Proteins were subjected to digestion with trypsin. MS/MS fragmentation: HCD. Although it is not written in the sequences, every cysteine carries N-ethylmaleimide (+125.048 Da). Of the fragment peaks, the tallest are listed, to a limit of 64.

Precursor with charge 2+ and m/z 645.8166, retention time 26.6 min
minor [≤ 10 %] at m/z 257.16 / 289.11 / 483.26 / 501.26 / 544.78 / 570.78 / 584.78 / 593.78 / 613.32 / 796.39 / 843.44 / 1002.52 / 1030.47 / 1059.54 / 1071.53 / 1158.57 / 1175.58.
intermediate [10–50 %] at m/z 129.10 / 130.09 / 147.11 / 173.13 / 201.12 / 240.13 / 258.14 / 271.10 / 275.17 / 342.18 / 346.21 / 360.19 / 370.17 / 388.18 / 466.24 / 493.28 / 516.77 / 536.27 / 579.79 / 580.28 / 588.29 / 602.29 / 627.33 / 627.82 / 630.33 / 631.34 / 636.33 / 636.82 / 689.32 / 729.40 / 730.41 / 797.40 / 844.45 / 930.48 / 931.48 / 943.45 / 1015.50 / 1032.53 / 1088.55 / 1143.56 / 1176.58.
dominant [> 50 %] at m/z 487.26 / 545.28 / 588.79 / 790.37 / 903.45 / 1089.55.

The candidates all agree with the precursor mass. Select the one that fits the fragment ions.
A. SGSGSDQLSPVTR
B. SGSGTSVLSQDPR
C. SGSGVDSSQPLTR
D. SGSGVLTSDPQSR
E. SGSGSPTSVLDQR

Final answer: D, SGSGVLTSDPQSR. b and y ions that find a matching peak: 4 for A, 4 for B, 6 for C, 10 for D and 4 for E.

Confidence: firm, 99%
Peak assignments:
487.26 → y4+
602.29 → y5+
689.32 → y6+
790.37 → y7+
903.45 → y8+
1002.52 → y9+
1059.54 → y10+
289.11 → b4+
388.18 → b5+
501.26 → b6+
593.78 → y12-NH3++
271.10 → b4-H2O+
370.17 → b5-H2O+
483.26 → b6-H2O+
360.19 → a5+
Further peaks fit a co-eluting peptide: LSGTSNVHFAQK (2+), giving y1+ 147.11, b2+ 201.12, b3+ 258.14, y2+ 275.17, y3+ 346.21, y4+ 493.28, y5+ 630.33, y6+ 729.40, b8+ 796.39, y7+ 843.44, y8+ 930.48, y10+ 1088.55, y11+ 1175.58